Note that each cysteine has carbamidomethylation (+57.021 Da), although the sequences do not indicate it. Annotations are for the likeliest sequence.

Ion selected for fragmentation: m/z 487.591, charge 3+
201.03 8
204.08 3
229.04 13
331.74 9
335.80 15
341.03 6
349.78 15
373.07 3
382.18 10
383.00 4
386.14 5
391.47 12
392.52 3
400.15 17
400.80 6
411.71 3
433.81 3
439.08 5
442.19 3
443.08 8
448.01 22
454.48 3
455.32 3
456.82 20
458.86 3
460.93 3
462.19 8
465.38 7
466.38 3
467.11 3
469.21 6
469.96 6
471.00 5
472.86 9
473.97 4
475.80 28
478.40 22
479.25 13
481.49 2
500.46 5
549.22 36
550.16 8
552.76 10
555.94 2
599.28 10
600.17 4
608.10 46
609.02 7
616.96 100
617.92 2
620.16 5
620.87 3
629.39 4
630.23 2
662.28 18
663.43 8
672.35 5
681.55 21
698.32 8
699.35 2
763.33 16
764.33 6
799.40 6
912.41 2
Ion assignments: y2+ at 204.08; y4+ at 462.19; y5+ at 549.22; y6+ at 662.28; y6++ at 331.74; y7+ at 763.33; y7++ at 382.18; y10++ at 552.76; y11++ at 616.96; y12++ at 681.55; b2+ at 229.04; b5+ at 599.28; b6+ at 698.32; b6++ at 349.78; b7+ at 799.40; b7++ at 400.15; b8+ at 912.41; b8++ at 456.82; b11++ at 629.39; a2+ at 201.03; y5+ 13C at 550.16; b5+ 13C at 600.17; y6+ 13C at 663.43; b6+ 13C at 699.35; y7+ 13C at 764.33
Proposed sequence: VEQNKVTLSEEGK, 99%
Theoretical neutral mass: 1459.7518 Da | Matched intensity: 55% | Bonds covered: 9 of 12 | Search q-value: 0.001 | Neutral mass: 1459.751 Da

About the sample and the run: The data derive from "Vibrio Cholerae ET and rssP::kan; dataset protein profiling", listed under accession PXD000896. The specimen is from Vibrio cholerae. Sample details: strain: N16961 (El Tor O1); material: culture supernatant; genotype: wild type; medium: LB broth; fraction: gel segment 10. enzyme=trypsin. Run on LTQ Orbitrap Velos. The fragment scans are low resolution (about ±0.5 m/z).